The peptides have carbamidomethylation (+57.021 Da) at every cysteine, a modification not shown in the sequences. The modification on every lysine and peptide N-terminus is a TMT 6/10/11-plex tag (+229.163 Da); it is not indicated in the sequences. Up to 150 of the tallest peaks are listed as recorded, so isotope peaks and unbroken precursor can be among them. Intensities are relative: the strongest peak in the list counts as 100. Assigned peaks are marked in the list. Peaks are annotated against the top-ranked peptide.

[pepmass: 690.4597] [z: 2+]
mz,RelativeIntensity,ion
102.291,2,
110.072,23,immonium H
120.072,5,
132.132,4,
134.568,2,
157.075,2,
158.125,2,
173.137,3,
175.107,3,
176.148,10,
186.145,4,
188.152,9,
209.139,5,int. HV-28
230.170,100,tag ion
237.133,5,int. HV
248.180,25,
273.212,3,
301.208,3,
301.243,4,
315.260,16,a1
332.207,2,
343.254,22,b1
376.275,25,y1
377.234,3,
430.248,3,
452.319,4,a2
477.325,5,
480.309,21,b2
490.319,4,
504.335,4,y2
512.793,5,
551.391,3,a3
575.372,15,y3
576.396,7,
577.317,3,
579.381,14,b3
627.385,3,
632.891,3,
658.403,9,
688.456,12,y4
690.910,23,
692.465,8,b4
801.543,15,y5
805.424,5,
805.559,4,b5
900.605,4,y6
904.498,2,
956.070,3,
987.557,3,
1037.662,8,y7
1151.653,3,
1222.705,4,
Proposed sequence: IHVILAQK
Est. probability: 99%
Mods: only the fixed ones
Monoisotopic mass: 1378.9066 Da
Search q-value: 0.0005
Protein: Mini-chromosome maintenance complex-binding protein (MCMBP, Q9BTE3)
Protein's organism: Homo sapiens
Order not fixed by the main ion series: none

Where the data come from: Sample organism: Homo sapiens. Secretomes dried, processed by SP3, digested with trypsin/LysC, TMT-labelled, pooled, high-pH reversed-phase fractionated into 8 fractions; nanoLC C18 50 cm, DDA on Q Exactive Plus or Orbitrap Fusion Lumos. Experimental condition: material: secretome (cell culture supernatant). Enzyme: trypsin.